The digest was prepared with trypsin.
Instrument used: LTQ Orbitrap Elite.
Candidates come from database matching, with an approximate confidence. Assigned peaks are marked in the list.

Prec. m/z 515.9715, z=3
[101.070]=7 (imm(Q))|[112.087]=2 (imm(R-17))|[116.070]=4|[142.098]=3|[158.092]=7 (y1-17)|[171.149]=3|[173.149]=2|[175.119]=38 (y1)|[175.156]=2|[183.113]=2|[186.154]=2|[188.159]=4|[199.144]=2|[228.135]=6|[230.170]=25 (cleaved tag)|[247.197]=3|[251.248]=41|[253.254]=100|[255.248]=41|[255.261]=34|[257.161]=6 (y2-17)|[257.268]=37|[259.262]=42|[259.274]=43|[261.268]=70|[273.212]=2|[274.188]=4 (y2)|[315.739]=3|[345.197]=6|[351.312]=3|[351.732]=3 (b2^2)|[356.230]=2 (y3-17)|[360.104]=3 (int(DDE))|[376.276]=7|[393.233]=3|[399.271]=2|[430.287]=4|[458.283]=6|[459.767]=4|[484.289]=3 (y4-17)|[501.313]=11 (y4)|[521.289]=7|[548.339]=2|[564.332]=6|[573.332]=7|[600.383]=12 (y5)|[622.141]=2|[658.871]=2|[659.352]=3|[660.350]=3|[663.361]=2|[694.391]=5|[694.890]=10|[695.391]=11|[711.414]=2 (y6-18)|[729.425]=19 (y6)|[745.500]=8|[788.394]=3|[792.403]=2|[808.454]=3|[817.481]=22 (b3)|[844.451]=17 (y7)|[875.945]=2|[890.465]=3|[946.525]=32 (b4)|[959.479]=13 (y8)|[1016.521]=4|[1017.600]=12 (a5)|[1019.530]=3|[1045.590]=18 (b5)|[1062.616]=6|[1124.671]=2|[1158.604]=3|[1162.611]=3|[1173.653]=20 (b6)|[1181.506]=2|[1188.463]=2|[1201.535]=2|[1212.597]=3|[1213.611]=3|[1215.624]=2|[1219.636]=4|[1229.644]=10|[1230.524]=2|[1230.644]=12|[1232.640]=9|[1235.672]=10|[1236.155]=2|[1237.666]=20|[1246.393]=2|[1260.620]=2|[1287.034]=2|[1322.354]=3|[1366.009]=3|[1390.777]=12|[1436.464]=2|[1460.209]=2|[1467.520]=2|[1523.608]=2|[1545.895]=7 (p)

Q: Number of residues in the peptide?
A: A total of 9 residues.

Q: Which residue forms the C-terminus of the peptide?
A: R, that is, arginine.

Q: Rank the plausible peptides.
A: [TMT6plex]-K[TMT6plex]DDEVQVVR (99%)